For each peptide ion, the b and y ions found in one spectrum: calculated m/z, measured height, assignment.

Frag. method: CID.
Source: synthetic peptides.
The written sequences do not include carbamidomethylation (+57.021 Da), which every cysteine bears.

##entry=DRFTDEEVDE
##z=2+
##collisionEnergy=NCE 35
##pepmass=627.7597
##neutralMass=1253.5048
# m/z, RA, ion
263.087, 406, y2
272.135, 27, b2
318.143, 1, b5²⁺
362.156, 76, y3
382.664, 2, b6²⁺
419.204, 12, b3
447.185, 21, b7²⁺
491.198, 64, y4
496.720, 118, b8²⁺
520.251, 57, b4
554.233, 205, b9²⁺
570.246, 5, y9²⁺
620.241, 4, y5
635.278, 59, b5
735.268, 30, y6
764.321, 129, b6
836.316, 23, y7
893.364, 288, b7
983.384, 41, y8
992.432, 1000, b8
1107.459, 297, b9
1139.485, 1, y9
//

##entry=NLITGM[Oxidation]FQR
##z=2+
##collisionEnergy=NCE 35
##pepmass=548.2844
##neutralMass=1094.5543
# m/z, RA, ion
175.119, 27, y1
228.134, 192, b2
299.144, 1, y4²⁺
303.178, 26, y2
327.655, 2, y5²⁺
341.218, 539, b3
378.179, 12, y6²⁺
434.721, 173, y7²⁺
442.266, 154, b4
450.246, 51, y3
491.263, 42, y8²⁺
499.287, 12, b5
597.281, 27, y4
646.323, 15, b6
654.303, 273, y5
755.350, 1000, y6
793.391, 17, b7
868.435, 543, y7
921.450, 46, b8
//

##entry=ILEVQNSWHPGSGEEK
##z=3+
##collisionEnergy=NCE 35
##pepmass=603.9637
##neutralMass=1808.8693
# m/z, RA, ion
203.103, 1, y3²⁺
227.175, 63, b2
276.155, 10, y2
352.167, 6, y7²⁺
356.218, 32, b3
420.696, 13, y8²⁺
455.286, 25, b4
462.219, 2, y4
513.736, 18, y9²⁺
549.251, 3, y5
554.283, 12, b9²⁺
557.252, 32, y10²⁺
583.345, 15, b5
606.273, 1, y6
614.273, 52, y11²⁺
631.320, 2, b11²⁺
674.836, 2, b12²⁺
678.302, 73, y12²⁺
697.388, 9, b6
703.326, 36, y7
703.347, 36, b13²⁺
727.837, 234, y13²⁺
767.868, 30, b14²⁺
784.420, 17, b7
792.358, 1000, y14²⁺
832.389, 6, b15²⁺
840.385, 10, y8
848.900, 132, y15²⁺
970.499, 4, b8
1026.464, 1, y9
1107.558, 1, b9
1113.496, 3, y10
1227.539, 1, y11
1355.597, 1, y12
//

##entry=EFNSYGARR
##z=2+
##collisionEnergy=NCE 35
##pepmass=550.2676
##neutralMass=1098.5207
# m/z, RA, ion
175.119, 98, y1
230.143, 9, y4²⁺
277.118, 29, b2
311.675, 28, y5²⁺
331.220, 18, y2
355.191, 51, y6²⁺
391.161, 20, b3
402.257, 18, y3
412.212, 94, y7²⁺
459.279, 69, y4
463.212, 11, b8²⁺
478.193, 21, b4
485.746, 1000, y8²⁺
622.342, 40, y5
641.257, 8, b5
698.278, 5, b6
709.374, 35, y6
769.315, 4, b7
823.417, 27, y7
925.416, 205, b8
970.485, 6, y8
//

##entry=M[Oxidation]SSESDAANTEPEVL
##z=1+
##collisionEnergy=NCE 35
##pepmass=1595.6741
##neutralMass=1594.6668
# m/z, RA, ion
451.149, 1, b4
457.266, 42, y4
538.181, 6, b5
586.308, 17, y5
653.208, 43, b6
687.356, 11, y6
724.245, 54, b7
795.283, 107, b8
801.399, 129, y7
872.436, 59, y8
909.325, 128, b9
943.473, 44, y9
1010.373, 113, b10
1058.500, 169, y10
1139.416, 1000, b11
1145.532, 52, y11
1236.469, 17, b12
1274.575, 29, y12
1361.607, 52, y13
1365.511, 152, b13
1448.639, 33, y14
1464.579, 622, b14
//

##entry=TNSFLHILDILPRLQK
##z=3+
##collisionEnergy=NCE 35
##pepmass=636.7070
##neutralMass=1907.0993
# m/z, RA, ion
194.631, 3, y3²⁺
216.098, 37, b2
275.171, 13, y2
303.130, 33, b3
321.208, 45, y5²⁺
377.750, 42, y6²⁺
388.255, 38, y3
407.216, 12, b7²⁺
434.292, 334, y7²⁺
450.198, 23, b4
521.272, 108, b9²⁺
544.357, 213, y4
548.348, 65, y9²⁺
563.282, 85, b5
577.814, 50, b10²⁺
641.409, 332, y5
673.419, 339, y11²⁺
682.882, 43, b12²⁺
700.341, 37, b6
729.961, 325, y12²⁺
754.493, 90, y6
760.933, 44, b13²⁺
803.496, 282, y13²⁺
813.425, 51, b7
847.012, 1000, y14²⁺
867.577, 110, y7
881.504, 136, b15²⁺
904.033, 109, y15²⁺
926.509, 49, b8
982.604, 47, y8
1041.536, 189, b9
1095.688, 18, y9
1154.620, 47, b10
1208.772, 5, y10
1267.704, 12, b11
//

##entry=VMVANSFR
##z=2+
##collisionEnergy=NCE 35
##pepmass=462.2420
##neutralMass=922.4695
# m/z, RA, ion
175.119, 19, y1
231.116, 355, b2
262.135, 2, y4²⁺
322.187, 32, y2
330.185, 115, b3
347.188, 76, y6²⁺
401.222, 60, b4
409.219, 38, y3
412.708, 40, y7²⁺
515.265, 19, b5
523.262, 121, y4
594.299, 330, y5
602.297, 23, b6
693.368, 1000, y6
749.365, 11, b7
824.408, 34, y7
//

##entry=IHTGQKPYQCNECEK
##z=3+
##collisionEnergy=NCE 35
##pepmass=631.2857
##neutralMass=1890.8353
# m/z, RA, ion
205.113, 3, b4²⁺
251.150, 202, b2
269.143, 7, b5²⁺
276.155, 3, y2
283.118, 1, y4²⁺
333.190, 2, b6²⁺
340.139, 2, y5²⁺
352.198, 22, b3
381.716, 3, b7²⁺
409.219, 3, b4
420.155, 5, y6²⁺
436.186, 23, y3
463.248, 5, b8²⁺
484.184, 6, y7²⁺
527.277, 8, b9²⁺
537.278, 7, b5
565.229, 12, y4
607.293, 13, b10²⁺
614.242, 92, y9²⁺
664.314, 6, b11²⁺
665.373, 9, b6
678.290, 48, y10²⁺
679.272, 21, y5
728.836, 10, b12²⁺
742.319, 12, y11²⁺
762.426, 14, b7
770.830, 398, y12²⁺
808.851, 8, b13²⁺
821.353, 1000, y13²⁺
839.302, 34, y6
873.372, 42, b14²⁺
889.883, 7, y14²⁺
925.489, 2, b8
967.361, 14, y7
1053.548, 1, b9
1130.424, 4, y8
1213.578, 1, b10
1227.477, 44, y9
1327.621, 1, b11
1355.572, 5, y10
1456.664, 1, b12
1540.652, 1, y12
//

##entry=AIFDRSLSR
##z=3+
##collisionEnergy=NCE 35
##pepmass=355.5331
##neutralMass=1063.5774
# m/z, RA, ion
175.119, 5, y1
185.128, 135, b2
231.637, 1, y4²⁺
262.151, 9, y2
302.166, 2, b5²⁺
309.688, 6, y5²⁺
332.197, 22, b3
345.682, 6, b6²⁺
367.201, 26, y6²⁺
375.235, 4, y3
402.224, 4, b7²⁺
440.735, 1000, y7²⁺
445.740, 7, b8²⁺
447.224, 34, b4
462.267, 6, y4
497.277, 19, y8²⁺
603.325, 1, b5
690.357, 1, b6
733.395, 1, y6
//

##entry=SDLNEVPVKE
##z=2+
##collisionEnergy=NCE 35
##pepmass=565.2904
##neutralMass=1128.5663
# m/z, RA, ion
203.066, 14, b2
276.155, 168, y2
316.150, 19, b3
375.224, 16, y3
407.719, 1, y7²⁺
430.193, 33, b4
464.261, 66, y8²⁺
472.277, 1000, y4
491.764, 12, b9²⁺
521.774, 2, y9²⁺
559.236, 28, b5
571.345, 68, y5
658.304, 468, b6
700.388, 60, y6
755.357, 8, b7
814.430, 87, y7
854.425, 146, b8
927.515, 45, y8
982.520, 42, b9
1042.542, 1, y9
//